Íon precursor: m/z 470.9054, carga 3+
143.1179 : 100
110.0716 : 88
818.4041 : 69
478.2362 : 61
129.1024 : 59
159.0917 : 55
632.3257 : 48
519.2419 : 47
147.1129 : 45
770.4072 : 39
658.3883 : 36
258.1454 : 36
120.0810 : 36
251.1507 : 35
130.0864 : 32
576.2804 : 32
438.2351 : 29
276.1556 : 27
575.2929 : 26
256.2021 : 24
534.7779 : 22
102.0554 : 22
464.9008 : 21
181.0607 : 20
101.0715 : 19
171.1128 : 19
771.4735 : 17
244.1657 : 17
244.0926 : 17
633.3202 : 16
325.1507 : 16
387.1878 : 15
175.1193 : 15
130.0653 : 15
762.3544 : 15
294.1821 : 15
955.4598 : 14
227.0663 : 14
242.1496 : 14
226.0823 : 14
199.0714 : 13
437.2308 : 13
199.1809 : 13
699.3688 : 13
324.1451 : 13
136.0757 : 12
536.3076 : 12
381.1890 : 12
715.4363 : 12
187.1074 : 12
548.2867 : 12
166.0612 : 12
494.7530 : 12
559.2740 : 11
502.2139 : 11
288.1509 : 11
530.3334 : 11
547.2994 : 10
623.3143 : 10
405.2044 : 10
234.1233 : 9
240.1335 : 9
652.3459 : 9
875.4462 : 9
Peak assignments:
| m/z | ion |
|---|---|
| 147.1129 | y1 +K |
| 276.1556 | y2 +E |
| 519.2419 | y4 +NE |
| 632.3257 | y5 +L |
| 818.4041 | y6 +W |
| 955.4598 | y7 +H |
| 478.2362 | y7^2 |
| 534.7779 | y8^2 +L |
| 244.0926 | b2 +QD |
| 129.1024 | y1-H2O |
| 130.0864 | y1-NH3 |
| 258.1454 | y2-H2O |
| 387.1878 | y3-H2O |
| 502.2139 | y4-NH3 |
| 226.0823 | b2-H2O |
| 227.0663 | b2-NH3 |
| 325.1507 | b3-H2O |
| 438.2351 | b4-H2O |
| 575.2929 | b5-H2O |
| 576.2804 | b5-NH3 |
| 288.1509 | b5-H2O^2 |
| 762.3544 | b6-NH3 |
| 381.1890 | b6-H2O^2 |
| 875.4462 | b7-NH3 |
| 494.7530 | b8-H2O^2 |
| 559.2740 | b9-H2O^2 |
| 101.0715 | a1 |
| 464.9008 | precursor-H2O^3 |
| 251.1507 | int LH |
| 324.1451 | int HW |
| 437.2308 | int LHW |
| 102.0554 | immonium E |
| 110.0716 | immonium H |
| 159.0917 | immonium W |
Putative IDs:
- QDVLHWLNEEK (prob. 99%)
Mods: none
Calculated mass: 1409.6939 Da
Bond coverage: 8 of 10
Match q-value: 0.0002
Precursor neutral mass: 1409.694 Da
Order not fixed by the main ion series: Q1-D2, N8-E9

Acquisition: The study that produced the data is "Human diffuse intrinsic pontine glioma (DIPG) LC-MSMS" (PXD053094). The sample comes from Homo sapiens. Sample details: material: anti-Flag immunoprecipitate from whole-cell lysate; extract: Flag affinity pull-down, SDS-PAGE gel bands. Enzyme used for proteolysis: trypsin. Fragmentation by HCD; spectra measured on Q Exactive HF.